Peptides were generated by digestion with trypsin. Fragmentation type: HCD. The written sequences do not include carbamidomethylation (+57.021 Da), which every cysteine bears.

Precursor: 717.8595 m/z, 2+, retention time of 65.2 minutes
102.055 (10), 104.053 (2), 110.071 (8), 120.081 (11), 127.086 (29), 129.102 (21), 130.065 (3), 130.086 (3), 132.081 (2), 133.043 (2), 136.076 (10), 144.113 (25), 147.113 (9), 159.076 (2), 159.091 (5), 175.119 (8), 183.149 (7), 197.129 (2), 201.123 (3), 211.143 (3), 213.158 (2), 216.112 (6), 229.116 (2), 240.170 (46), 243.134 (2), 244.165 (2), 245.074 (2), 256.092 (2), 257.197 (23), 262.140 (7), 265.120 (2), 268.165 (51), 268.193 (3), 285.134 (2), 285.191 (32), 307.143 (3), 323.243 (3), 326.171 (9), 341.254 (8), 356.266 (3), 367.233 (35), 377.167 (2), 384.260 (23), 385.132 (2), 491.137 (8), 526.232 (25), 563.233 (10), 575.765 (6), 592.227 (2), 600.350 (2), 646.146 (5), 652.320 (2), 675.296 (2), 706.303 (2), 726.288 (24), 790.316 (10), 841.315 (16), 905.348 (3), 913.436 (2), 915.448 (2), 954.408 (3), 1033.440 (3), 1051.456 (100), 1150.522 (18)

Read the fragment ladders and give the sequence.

The neutral mass calculated from the precursor m/z 717.8595 and charge 2+ is 1433.704 Da.

y ions: C-terminus first, starting mass water plus a proton (19.018):
y1 147.113: +128.095 = K
y2 262.140: +115.027 = D
y3 377.167: +115.027 = D
y 563.233: +186.066 = a gap that could be W, or A + D, or E + G
y 726.288: +163.055 = Y
y 841.315: +115.027 = D
y 954.408: +113.093 = L/I
y 1051.456: +97.048 = P
y 1150.522: +99.066 = V
Difference between MH+ and the last y ion: 284.19 = a gap that could be K + R

b ladder as read from the N-terminus, with a proton (1.007) as the base:
b2 285.191: +284.184 = a gap that could be K + R
b3 384.260: +99.069 = V

Putting the steps together: (284.184 Da)VPLDY(186.066 Da)DDK. This is not a full sequence. Leu and Ile weigh the same, so both are written L.

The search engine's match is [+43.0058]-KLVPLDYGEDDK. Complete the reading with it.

Gap 284.184 -> [+43.0058]-KL (284.185)
Gap 186.066 -> GE (186.064)
Whole peptide: calculated 1433.704 Da, measured 1433.704.

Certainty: highly likely
Close rivals: K[+43.0058]LVPLDYGEDDK (less likely)
Labelled peaks, assuming the first:
1051.456 y9+
268.165 b2-NH3+
367.233 b3-NH3+
285.191 b2+
144.113 a1+
526.232 y9++
726.288 y6+
384.260 b3+
257.197 a2+
129.102 y1-H2O+
1150.522 y10+
841.315 y7+
563.233 y5+
136.076 Imm-Y
102.055 Imm-E
147.113 y1+
326.171 int PLD
262.140 y2+
183.149 int PL-CO
575.765 y10++
211.143 int PL
130.086 y1-NH3+
1033.440 y9-H2O+
356.266 a3+
954.408 y8+
201.123 int LD-CO
213.158 int LV
675.296 int PLDYGE
377.167 y3+
245.074 int ED
229.116 int LD
197.129 int VP